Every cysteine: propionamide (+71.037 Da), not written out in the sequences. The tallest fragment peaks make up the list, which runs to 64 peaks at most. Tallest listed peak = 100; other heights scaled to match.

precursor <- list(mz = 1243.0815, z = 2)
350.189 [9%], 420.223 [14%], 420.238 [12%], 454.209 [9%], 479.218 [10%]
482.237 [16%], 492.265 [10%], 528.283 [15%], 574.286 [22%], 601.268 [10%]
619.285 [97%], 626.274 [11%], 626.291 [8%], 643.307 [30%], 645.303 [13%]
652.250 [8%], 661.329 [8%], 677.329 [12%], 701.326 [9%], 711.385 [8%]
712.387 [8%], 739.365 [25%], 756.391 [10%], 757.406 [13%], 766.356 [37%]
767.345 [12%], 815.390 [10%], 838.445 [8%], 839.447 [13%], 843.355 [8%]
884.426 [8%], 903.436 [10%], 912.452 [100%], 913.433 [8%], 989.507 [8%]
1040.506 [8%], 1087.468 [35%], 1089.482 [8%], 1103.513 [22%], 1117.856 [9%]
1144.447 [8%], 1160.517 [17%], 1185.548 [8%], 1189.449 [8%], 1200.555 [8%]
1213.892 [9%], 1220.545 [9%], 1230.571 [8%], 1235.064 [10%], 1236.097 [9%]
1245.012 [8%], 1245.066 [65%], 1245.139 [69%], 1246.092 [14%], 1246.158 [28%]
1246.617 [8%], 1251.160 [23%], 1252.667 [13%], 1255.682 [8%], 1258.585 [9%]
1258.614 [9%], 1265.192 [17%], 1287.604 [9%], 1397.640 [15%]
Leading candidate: DYSLFLVDTEDFQPGLYYSGR [confident]
Backbone bonds with an ion: 10 of 20
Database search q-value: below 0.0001
Species: Homo sapiens
Stretches of unproven order: Y2-L4, D8-F12, G15-L16, Y18-R21
Fragment annotation:
350.189 [9%] [?], 420.223 [14%] [?], 420.238 [12%] [?], 454.209 [9%] [?], 479.218 [10%] [b(4)]
482.237 [16%] [y(4)], 492.265 [10%] [?], 528.283 [15%] [?], 574.286 [22%] [?], 601.268 [10%] [?]
619.285 [97%] [?], 626.274 [11%] [b(5)], 626.291 [8%] [?], 643.307 [30%] [y(11)-NH3^2], 645.303 [13%] [y(5)]
652.250 [8%] [?], 661.329 [8%] [?], 677.329 [12%] [?], 701.326 [9%] [?], 711.385 [8%] [?]
712.387 [8%] [?], 739.365 [25%] [b(6)], 756.391 [10%] [?], 757.406 [13%] [?], 766.356 [37%] [?]
767.345 [12%] [?], 815.390 [10%] [y(7)], 838.445 [8%] [b(7)], 839.447 [13%] [?], 843.355 [8%] [?]
884.426 [8%] [?], 903.436 [10%] [?], 912.452 [100%] [y(8)], 913.433 [8%] [?], 989.507 [8%] [?]
1040.506 [8%] [y(9)], 1087.468 [35%] [?], 1089.482 [8%] [?], 1103.513 [22%] [?], 1117.856 [9%] [?]
1144.447 [8%] [?], 1160.517 [17%] [?], 1185.548 [8%] [y(20)^2], 1189.449 [8%] [?], 1200.555 [8%] [?]
1213.892 [9%] [?], 1220.545 [9%] [?], 1230.571 [8%] [?], 1235.064 [10%] [?], 1236.097 [9%] [?]
1245.012 [8%] [?], 1245.066 [65%] [?], 1245.139 [69%] [?], 1246.092 [14%] [?], 1246.158 [28%] [?]
1246.617 [8%] [?], 1251.160 [23%] [?], 1252.667 [13%] [?], 1255.682 [8%] [?], 1258.585 [9%] [?]
1258.614 [9%] [?], 1265.192 [17%] [?], 1287.604 [9%] [?], 1397.640 [15%] [?]

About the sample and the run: Derived from Homo sapiens. Peptides were generated by digestion with trypsin. Acquired on timsTOF Pro.